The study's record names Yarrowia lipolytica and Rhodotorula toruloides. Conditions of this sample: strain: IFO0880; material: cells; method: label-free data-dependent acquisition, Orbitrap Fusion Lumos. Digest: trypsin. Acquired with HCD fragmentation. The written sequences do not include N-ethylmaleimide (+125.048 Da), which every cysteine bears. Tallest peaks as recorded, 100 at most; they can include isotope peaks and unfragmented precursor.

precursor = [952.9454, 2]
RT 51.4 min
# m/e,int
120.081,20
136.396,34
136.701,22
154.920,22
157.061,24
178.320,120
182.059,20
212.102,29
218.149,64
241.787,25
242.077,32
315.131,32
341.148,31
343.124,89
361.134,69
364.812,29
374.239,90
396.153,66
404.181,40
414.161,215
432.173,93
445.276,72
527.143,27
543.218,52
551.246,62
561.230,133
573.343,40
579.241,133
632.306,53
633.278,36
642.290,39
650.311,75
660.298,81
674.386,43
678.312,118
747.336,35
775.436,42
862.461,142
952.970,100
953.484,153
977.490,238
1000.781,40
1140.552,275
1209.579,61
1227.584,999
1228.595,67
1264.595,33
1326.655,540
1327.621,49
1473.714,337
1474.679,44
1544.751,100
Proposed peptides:
- N(+0.98)SGTAFVSYDSTTQAGVAK | 0.99
Modified residues: deamidation on N1; Chemical formula: C81H125N21O32; Calculated mass: 1903.8800 Da; Intensity explained: 79%; Backbone bonds with an ion: 13 of 18; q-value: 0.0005; Order not shown by the fragments: N1-T4, G16-V17, A18-K19
Annotated peaks: 120.081 Imm-F; 218.149 y2; 242.077 b3-H2O; 343.124 b4-H2O; 361.134 b4; 374.239 y4; 414.161 b5-H2O; 432.173 b5; 445.276 y5; 551.246 a6; 561.230 b6-H2O; 573.343 y6; 579.241 b6; 650.311 a7; 660.298 b7-H2O; 674.386 y7; 678.312 b7; 747.336 b8-H2O; 775.436 y8; 862.461 y9; 977.490 y10; 1140.552 y11; 1209.579 y12-H2O; 1227.584 y12; 1228.595 y12 M+1; 1326.655 y13; 1473.714 y14; 1544.751 y15